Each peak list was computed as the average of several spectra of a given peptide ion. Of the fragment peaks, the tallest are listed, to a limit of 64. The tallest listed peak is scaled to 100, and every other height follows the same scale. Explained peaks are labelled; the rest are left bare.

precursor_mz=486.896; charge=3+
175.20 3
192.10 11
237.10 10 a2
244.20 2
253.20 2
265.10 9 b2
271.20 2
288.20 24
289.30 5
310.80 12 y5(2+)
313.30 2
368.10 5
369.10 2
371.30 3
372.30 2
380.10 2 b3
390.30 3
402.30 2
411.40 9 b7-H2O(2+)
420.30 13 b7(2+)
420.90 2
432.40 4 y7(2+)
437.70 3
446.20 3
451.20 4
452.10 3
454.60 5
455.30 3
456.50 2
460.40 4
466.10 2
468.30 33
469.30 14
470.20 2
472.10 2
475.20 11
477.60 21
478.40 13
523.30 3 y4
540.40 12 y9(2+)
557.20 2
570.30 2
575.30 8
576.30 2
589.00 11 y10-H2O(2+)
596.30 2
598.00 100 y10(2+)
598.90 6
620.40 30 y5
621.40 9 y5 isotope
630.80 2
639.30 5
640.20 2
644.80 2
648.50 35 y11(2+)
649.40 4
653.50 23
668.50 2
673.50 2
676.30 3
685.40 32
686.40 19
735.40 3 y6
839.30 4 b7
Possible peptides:
#1 YTDTDKDPYNVK	99%
Modifications: none
Elemental formula: C64H95N15O24
Share of listed intensity explained: 46%
Source protein: Probable acyl-CoA desaturase (SPCC1281.06c, O94523)
Protein's organism: Schizosaccharomyces pombe
Residues whose order the peaks leave open: T4-D5, Y9-K12

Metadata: Species of origin: Schizosaccharomyces pombe. Note that fragmentation was by CID. The fragment scans are low resolution (about ±0.5 m/z).